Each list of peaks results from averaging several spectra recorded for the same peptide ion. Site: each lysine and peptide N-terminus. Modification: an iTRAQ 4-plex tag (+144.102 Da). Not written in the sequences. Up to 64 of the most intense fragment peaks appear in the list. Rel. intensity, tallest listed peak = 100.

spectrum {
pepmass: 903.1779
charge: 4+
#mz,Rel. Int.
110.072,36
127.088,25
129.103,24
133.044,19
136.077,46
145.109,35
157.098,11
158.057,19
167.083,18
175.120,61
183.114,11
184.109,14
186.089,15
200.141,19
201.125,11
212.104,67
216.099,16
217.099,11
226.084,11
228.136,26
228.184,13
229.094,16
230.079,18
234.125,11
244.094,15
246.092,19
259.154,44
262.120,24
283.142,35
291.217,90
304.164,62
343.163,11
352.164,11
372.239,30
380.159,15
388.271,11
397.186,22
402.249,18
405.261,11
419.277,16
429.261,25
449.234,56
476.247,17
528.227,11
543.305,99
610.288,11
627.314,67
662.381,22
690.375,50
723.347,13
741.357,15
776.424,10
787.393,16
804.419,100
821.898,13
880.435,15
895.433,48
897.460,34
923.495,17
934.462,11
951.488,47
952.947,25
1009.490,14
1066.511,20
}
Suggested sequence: NLGNFNFPNANMNLDFNTTNVTDNRPPEER (0.99)
Elemental formula: C151[13C]3H233N46[15N]O52S; Intensity explained: 72%
Peak identities: 145.109 [tag ion] | 175.120 [y1] | 183.114 [internal-VT-H2O] | 184.109 [internal-PN-CO] | 186.089 [internal-NA] | 200.141 [internal-NL-CO] | 201.125 [internal-VT] | 212.104 [internal-PN] | 216.099 [internal-NT] | 228.136 [internal-NL] | 230.079 [internal-DN] | 234.125 [internal-NF-CO] | 246.092 [internal-NM] | 259.154 [b1] | 262.120 [internal-NF] | 283.142 [internal-PNA] | 304.164 [y2] | 343.163 [internal-NLD] | 372.239 [b2] | 397.186 [internal-PNAN] | 429.261 [b3] | 449.234 [y7++] | 528.227 [internal-PNANM] | 543.305 [b4] | 610.288 [y5-NH3] | 627.314 [y5] | 662.381 [a5] | 690.375 [b5] | 776.424 [a6] | 787.393 [b6-NH3] | 804.419 [b6] | 821.898 [y14++] | 880.435 [y7-NH3] | 895.433 [y15++] | 897.460 [y7] | 923.495 [a7] | 934.462 [b7-NH3] | 951.488 [b7] | 952.947 [y16++] | 1009.490 [y17++] | 1066.511 [y18++]

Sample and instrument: Sample species: Plasmodium falciparum. Fragmentation was carried out by HCD.